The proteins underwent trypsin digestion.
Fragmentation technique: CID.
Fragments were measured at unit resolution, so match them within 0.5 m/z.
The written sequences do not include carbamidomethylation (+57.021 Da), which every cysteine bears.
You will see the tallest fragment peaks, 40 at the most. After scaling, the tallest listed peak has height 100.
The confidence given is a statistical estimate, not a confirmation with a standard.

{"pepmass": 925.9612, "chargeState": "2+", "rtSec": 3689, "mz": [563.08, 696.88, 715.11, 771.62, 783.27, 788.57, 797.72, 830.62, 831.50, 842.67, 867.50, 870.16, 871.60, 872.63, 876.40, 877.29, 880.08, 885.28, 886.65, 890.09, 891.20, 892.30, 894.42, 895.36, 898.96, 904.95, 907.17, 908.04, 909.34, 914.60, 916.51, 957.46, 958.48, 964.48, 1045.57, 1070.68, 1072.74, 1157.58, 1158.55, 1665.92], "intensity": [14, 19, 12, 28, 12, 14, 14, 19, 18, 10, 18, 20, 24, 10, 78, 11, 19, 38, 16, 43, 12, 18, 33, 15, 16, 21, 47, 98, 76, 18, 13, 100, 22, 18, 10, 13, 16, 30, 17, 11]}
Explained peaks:
957.46	y_9
1070.68	y_10 +I
1157.58	y_11 +S
894.42	b_8
563.08	b_5-H2O
876.40	b_8-H2O
877.29	b_8-H2O 13C
895.36	b_8 13C
958.48	y_9 13C
1158.55	y_11 13C
Candidate peptides:
#1 SQSDYISIPVEGPYKPA (prob. 0.60)
Measured neutral mass: 1849.908 Da